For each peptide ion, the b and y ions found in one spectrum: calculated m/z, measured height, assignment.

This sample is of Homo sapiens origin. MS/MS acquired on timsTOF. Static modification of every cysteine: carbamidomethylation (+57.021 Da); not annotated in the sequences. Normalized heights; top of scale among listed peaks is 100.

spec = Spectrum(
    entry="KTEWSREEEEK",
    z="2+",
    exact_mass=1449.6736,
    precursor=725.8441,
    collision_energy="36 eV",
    ions=[(359.193, 66, "b3"), (405.198, 54, "y3"), (534.241, 53, "y4"), (632.304, 31, "b5"), (788.405, 37, "b6"), (819.384, 41, "y6"), (906.416, 100, "y7"), (917.448, 38, "b7"), (1092.496, 39, "y8"), (1175.533, 25, "b9"), (1221.538, 24, "y9"), (1304.575, 36, "b10"), (1322.586, 31, "y10")]
)

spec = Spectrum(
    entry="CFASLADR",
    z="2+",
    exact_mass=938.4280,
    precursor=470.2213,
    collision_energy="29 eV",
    ions=[(290.146, 33, "y2"), (361.183, 100, "y3"), (379.143, 33, "b3"), (474.267, 39, "y4"), (561.299, 57, "y5"), (632.336, 99, "y6"), (765.324, 38, "b7"), (779.405, 25, "y7")]
)

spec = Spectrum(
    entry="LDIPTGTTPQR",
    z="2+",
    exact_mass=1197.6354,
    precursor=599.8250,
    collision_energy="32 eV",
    ions=[(342.202, 14, "b3"), (400.230, 58, "y3"), (501.278, 23, "y4"), (602.326, 26, "y5"), (659.347, 87, "y6"), (760.395, 100, "y7"), (799.420, 16, "b8"), (857.448, 64, "y8"), (970.532, 4, "y9"), (1085.559, 18, "y10")]
)

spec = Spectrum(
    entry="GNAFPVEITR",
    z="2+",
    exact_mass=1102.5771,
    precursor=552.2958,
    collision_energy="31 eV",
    ions=[(243.109, 24, "b3"), (389.251, 52, "y3"), (390.177, 41, "b4"), (518.293, 33, "y4"), (617.362, 15, "y5"), (714.414, 100, "y6"), (861.483, 27, "y7"), (932.520, 24, "y8")]
)

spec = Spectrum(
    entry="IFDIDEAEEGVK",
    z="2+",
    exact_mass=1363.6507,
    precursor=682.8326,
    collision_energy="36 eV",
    ions=[(246.181, 25, "y2"), (261.160, 30, "b2"), (303.203, 56, "y3"), (376.187, 98, "b3"), (432.245, 58, "y4"), (561.288, 31, "y5"), (604.298, 20, "b5"), (632.325, 35, "y6"), (733.340, 15, "b6"), (761.368, 62, "y7"), (804.377, 10, "b7"), (876.395, 87, "y8"), (933.420, 9, "b8"), (989.479, 46, "y9"), (1104.505, 100, "y10"), (1119.484, 4, "b10"), (1218.552, 10, "b11"), (1251.574, 24, "y11")]
)

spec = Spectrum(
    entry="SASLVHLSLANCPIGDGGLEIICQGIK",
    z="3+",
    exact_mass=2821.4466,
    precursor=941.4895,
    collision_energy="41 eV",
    ions=[(317.218, 32, "y3"), (445.277, 32, "y4"), (490.282, 44, "b10^2"), (565.816, 32, "y10^2"), (605.308, 15, "y5"), (627.319, 64, "b12^2"), (675.845, 59, "b13^2"), (708.404, 43, "b7"), (718.392, 32, "y6"), (732.387, 100, "b14^2"), (785.419, 71, "y15^2"), (795.436, 32, "b8"), (831.476, 17, "y7"), (846.922, 77, "b17^2"), (875.433, 62, "b18^2"), (908.520, 7, "b9"), (960.518, 46, "y8"), (979.557, 85, "b10"), (1058.032, 75, "y20^2"), (1073.602, 37, "y9"), (1093.600, 70, "b11"), (1130.624, 36, "y10"), (1187.645, 9, "y11"), (1253.625, 47, "b24^2"), (1338.678, 51, "b26^2"), (1359.694, 60, "y13"), (1569.831, 50, "y15")]
)

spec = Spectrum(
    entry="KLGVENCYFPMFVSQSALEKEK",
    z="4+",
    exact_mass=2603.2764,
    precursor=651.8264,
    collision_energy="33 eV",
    ions=[(398.276, 54, "b4"), (404.250, 48, "y3"), (527.319, 19, "b5"), (533.293, 66, "y4"), (633.340, 56, "y11^2"), (641.362, 39, "b6"), (646.377, 100, "y5"), (698.861, 48, "y12^2"), (747.387, 46, "y13^2"), (801.392, 38, "b7"), (804.446, 35, "y7"), (820.921, 46, "y14^2"), (932.505, 12, "y8"), (964.456, 6, "b8"), (1019.537, 26, "y9"), (1111.524, 23, "b9"), (1118.605, 33, "y10"), (1238.598, 22, "y21^2"), (1265.674, 18, "y11")]
)

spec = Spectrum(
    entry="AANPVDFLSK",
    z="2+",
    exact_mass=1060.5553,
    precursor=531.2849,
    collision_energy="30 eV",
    ions=[(347.229, 97, "y3"), (494.297, 35, "y4"), (609.324, 36, "y5"), (708.393, 93, "y6"), (805.445, 100, "y7"), (919.488, 9, "y8"), (990.525, 9, "y9")]
)

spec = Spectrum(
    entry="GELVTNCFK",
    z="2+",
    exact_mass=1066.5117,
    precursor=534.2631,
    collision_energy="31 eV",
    ions=[(294.181, 55, "y2"), (300.155, 55, "b3"), (454.212, 29, "y3"), (568.255, 41, "y4"), (669.302, 100, "y5"), (768.371, 72, "y6"), (881.455, 23, "y7")]
)

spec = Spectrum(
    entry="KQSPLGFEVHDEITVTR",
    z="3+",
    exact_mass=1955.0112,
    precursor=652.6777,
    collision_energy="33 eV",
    ions=[(276.167, 55, "y2"), (375.235, 28, "y3"), (485.751, 58, "y8^2"), (535.285, 52, "y9^2"), (554.330, 34, "b5"), (562.298, 28, "b10^2"), (589.367, 18, "y5"), (718.409, 33, "y6"), (740.875, 100, "b13^2"), (758.394, 53, "y13^2"), (758.420, 49, "b7"), (806.920, 49, "y14^2"), (833.436, 49, "y7"), (840.933, 68, "b15^2"), (850.436, 53, "y15^2"), (887.462, 13, "b8"), (914.465, 37, "y16^2"), (970.495, 42, "y8"), (986.531, 7, "b9"), (1069.564, 28, "y9"), (1198.606, 29, "y10"), (1402.696, 6, "y12")]
)

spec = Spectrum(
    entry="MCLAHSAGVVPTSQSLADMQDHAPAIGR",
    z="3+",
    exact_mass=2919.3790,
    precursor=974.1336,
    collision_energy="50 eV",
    ions=[(405.162, 45, "b3"), (416.262, 34, "y4"), (476.200, 30, "b4"), (513.314, 49, "y5"), (584.352, 23, "y6"), (613.258, 75, "b5"), (700.291, 28, "b6"), (721.410, 47, "y7"), (771.328, 23, "b7"), (828.349, 27, "b8"), (836.437, 34, "y8"), (913.432, 45, "b18^2"), (927.418, 21, "b9"), (947.957, 100, "y18^2"), (964.496, 17, "y9"), (1026.486, 27, "b10"), (1075.537, 77, "y21^2"), (1095.536, 11, "y10"), (1154.571, 77, "y23^2"), (1210.563, 24, "y11"), (1281.600, 27, "y12")]
)

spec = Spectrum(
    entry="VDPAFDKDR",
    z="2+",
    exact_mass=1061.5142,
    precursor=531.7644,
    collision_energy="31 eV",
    ions=[(290.146, 5, "y2"), (312.155, 6, "b3"), (383.193, 7, "b4"), (418.241, 24, "y3"), (533.268, 81, "y4"), (645.288, 13, "b6"), (680.336, 100, "y5"), (751.373, 88, "y6"), (773.383, 4, "b7"), (848.426, 71, "y7"), (888.410, 11, "b8"), (963.453, 7, "y8")]
)